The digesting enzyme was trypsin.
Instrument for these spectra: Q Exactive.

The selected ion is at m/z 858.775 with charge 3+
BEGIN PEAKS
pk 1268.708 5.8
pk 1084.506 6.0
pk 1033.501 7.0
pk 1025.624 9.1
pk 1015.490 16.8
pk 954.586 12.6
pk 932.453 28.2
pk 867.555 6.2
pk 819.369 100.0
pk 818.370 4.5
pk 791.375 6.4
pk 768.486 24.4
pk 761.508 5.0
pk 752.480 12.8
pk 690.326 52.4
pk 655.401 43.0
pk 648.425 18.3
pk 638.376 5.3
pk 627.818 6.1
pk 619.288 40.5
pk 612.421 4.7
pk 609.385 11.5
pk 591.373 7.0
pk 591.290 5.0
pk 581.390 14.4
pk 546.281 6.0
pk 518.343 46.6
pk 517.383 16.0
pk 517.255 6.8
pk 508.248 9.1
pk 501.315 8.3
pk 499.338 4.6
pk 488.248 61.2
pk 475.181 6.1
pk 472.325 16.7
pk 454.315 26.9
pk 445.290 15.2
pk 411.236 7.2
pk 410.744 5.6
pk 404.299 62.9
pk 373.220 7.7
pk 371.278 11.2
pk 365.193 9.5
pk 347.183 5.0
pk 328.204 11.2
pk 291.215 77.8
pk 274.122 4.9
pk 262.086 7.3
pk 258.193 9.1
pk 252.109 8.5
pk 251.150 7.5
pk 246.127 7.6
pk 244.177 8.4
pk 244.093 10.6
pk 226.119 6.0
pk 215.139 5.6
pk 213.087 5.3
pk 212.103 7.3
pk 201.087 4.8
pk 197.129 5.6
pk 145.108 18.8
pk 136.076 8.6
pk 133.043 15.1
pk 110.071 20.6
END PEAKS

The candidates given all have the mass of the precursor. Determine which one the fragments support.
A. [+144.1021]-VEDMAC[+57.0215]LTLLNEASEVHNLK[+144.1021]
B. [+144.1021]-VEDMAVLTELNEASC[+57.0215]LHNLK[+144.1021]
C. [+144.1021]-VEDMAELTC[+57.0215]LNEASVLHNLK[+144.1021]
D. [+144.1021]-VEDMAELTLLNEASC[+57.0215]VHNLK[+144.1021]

C
Ion matches (b and y): 10 for A, 11 for B, 18 for C and 13 for D.

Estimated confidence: confident
Peak annotations:
110.071 imm. H
133.043 imm. C(cam)
145.108 cleaved tag
197.129 LT-H2O internal
201.087 AE internal
215.139 LT internal
244.093 NE internal
244.177 b1
246.127 C[+57.0215]L-CO internal
251.150 LH internal
252.109 HN internal
262.086 TC[+57.0215] internal
274.122 C[+57.0215]L internal
291.215 y1
328.204 y4^2
365.193 LHN internal
373.220 b2
404.299 y2
488.248 b3
501.315 y3-NH3
518.343 y3
591.290 a4
619.288 b4
638.376 y4-NH3
655.401 y4
690.326 b5
768.486 y5
791.375 a6
819.369 b6
867.555 y6
932.453 b7
954.586 y7
1015.490 b8-H2O
1025.624 y8
1033.501 b8
1268.708 y10